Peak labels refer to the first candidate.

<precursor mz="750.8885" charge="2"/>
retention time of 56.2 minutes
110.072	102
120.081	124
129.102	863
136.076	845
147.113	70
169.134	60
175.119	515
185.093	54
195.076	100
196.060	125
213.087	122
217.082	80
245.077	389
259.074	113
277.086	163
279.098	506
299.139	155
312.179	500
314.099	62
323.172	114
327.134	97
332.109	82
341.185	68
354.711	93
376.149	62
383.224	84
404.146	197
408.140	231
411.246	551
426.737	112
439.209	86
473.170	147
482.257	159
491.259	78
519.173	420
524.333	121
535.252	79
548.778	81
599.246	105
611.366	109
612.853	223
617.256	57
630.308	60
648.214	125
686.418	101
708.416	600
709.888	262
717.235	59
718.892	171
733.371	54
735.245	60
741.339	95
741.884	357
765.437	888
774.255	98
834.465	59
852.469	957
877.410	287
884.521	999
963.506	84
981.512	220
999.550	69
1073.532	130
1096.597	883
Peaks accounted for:
  175.119 y1
  213.087 b2-CH4SO
  259.074 b2-H2O
  277.086 b2
  341.185 b3-CH4SO
  599.246 b5-H2O
  612.853 y11(2+)
  617.256 b5
  686.418 y6
  718.892 precursor-CH4SO(2+)
  741.884 precursor-H2O(2+)
  884.521 y8
  999.550 y9
  1096.597 y10
Best candidate: EM(+15.99)KPDPTPLLTSR 99%
Formula: C64H109N17O22S
Mass error: -2.0 ppm
Bonds covered: 6 of 12
Residues the ladder does not order: E1-M2, P6-T7, P8-S12

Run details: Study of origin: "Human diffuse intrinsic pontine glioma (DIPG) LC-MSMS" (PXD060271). In terms of species, the sample is from Homo sapiens. Sample conditions: material: cells; extract: anti-Flag immunoprecipitation. The protease here was trypsin. Mass spectrometer Q Exactive HF, fragmentation HCD.